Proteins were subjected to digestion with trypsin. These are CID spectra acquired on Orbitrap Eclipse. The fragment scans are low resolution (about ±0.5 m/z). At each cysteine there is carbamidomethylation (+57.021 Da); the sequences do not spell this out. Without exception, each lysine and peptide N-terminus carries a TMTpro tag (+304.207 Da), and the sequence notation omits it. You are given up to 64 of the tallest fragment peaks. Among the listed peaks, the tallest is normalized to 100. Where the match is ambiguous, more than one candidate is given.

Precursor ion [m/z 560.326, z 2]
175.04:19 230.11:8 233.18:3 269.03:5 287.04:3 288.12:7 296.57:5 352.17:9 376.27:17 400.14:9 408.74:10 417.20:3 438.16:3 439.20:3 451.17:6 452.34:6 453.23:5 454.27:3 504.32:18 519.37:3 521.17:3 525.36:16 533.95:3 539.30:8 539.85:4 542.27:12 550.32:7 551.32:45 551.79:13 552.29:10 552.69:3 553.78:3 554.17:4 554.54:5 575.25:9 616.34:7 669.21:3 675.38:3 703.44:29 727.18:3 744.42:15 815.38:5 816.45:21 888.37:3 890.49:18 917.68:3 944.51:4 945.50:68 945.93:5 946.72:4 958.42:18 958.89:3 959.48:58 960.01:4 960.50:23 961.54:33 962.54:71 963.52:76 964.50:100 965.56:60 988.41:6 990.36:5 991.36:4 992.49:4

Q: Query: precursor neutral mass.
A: A neutral mass of 1118.637 Da follows from (m/z − 1.00728) × 2.

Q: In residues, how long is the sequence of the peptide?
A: Its length is 7 residues.

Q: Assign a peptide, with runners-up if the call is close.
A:
1. AQAQLER (very high, 99%)

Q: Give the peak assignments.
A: 175.04 (y1), 287.04 (y2-NH3), 376.27 (b1), 400.14 (y3-NH3), 417.20 (y3), 504.32 (b2), 551.32 (precursor-H2O++), 575.25 (b3), 616.34 (y5), 675.38 (a4), 703.44 (b4), 744.42 (y6), 816.45 (b5), 945.50 (b6)

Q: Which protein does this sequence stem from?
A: Zinc protease (KY5_5973, A0A291QH06), residues 362 to 368; it is shared, with other genes numbering 1.

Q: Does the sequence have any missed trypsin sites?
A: None present.